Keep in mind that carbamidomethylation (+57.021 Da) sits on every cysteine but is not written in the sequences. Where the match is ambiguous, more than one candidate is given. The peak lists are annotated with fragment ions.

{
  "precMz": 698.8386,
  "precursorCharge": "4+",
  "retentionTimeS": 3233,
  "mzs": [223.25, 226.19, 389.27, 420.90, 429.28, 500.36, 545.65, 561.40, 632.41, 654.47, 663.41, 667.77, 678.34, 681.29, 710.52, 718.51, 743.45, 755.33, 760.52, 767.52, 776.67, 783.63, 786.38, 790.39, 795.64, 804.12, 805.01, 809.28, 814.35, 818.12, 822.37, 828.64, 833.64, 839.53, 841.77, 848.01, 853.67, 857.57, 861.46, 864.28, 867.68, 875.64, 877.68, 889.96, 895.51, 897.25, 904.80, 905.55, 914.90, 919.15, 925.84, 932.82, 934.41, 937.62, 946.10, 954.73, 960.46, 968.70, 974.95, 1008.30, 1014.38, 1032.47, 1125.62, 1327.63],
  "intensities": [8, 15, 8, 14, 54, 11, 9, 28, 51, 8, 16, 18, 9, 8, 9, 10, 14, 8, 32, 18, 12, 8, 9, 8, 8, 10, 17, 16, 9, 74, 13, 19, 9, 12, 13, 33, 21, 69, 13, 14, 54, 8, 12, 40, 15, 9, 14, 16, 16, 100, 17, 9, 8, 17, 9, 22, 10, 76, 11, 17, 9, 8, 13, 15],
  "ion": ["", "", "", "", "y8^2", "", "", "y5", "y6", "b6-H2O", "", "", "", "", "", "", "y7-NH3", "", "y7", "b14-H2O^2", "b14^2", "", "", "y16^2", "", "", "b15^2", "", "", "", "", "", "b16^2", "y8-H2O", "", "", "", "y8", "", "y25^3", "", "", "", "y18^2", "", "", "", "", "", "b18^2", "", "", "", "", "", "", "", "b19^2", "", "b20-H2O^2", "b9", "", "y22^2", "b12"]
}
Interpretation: SDPGWERADSLLHSGGGNVPQAGSLER
Confidence: high, 99%
Competing matches: none close
Modifications: none
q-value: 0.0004
From protein: non-specific serine/threonine protein kinase (MINK1, A0ABM5EJS6)
Organism: Pogona vitticeps
Measured neutral mass: 2791.325 Da
Residues whose order the peaks leave open: S1-D2, P3-W5, E6-D9, S10-L11, H13-S14, G17-N18, G23-R27

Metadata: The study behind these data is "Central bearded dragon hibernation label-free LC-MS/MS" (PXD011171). Species sampled: Pogona vitticeps. Tissue homogenized in RIPA buffer with protease inhibitors, trypsin digestion, nanoLC C18 60 min gradient, Orbitrap Fusion Lumos positive DDA, HCD with ion-trap MS2, label-free quantification, Mascot search. Protein digestion was performed with trypsin. Mass spectrometer: Orbitrap Fusion Lumos. Low-resolution MS/MS; allow 0.5 m/z on fragment masses.